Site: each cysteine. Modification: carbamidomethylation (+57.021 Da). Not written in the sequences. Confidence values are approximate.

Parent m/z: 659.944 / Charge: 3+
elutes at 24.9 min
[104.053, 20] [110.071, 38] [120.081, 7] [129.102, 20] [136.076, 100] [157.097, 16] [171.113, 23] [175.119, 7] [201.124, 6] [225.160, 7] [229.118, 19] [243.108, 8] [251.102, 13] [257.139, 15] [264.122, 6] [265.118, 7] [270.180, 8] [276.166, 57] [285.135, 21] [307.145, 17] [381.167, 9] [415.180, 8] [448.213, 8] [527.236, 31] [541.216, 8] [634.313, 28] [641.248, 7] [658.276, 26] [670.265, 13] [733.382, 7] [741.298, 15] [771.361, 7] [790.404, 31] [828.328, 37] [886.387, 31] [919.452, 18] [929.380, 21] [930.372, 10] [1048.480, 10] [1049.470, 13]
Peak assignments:
- y2+, 307.145
- y4+, 541.216
- y5+, 670.265
- y6+, 741.298
- y7+, 828.328
- y8+, 929.380
- b2+, 285.135
- b4+, 527.236
- b4++, 264.122
- b5+, 658.276
- b6+, 771.361
- b7+, 886.387
- y1-H2O+, 129.102
- b3-H2O+, 381.167
- b5-NH3+, 641.248
- a2+, 257.139
- internal-LD-CO, 201.124
- internal-LD, 229.118
- internal-NQ, 243.108
- internal-YT, 265.118
- immonium M, 104.053
- immonium H, 110.071
- immonium F, 120.081
- immonium Y, 136.076
Proposed peptides: {"HFNQMLDYTSAEN(-nh3)HCK": "more likely than not, 70%"}
Observed mass: 1976.810 Da

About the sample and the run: Organism: Salmo salar. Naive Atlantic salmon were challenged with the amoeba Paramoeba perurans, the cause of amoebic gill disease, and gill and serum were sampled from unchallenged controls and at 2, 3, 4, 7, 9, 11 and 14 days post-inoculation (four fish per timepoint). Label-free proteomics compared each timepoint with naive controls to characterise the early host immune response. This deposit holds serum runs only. Recorded for this sample: material: blood serum. Digest: trypsin. Spectra from Q Exactive, fragmentation method HCD.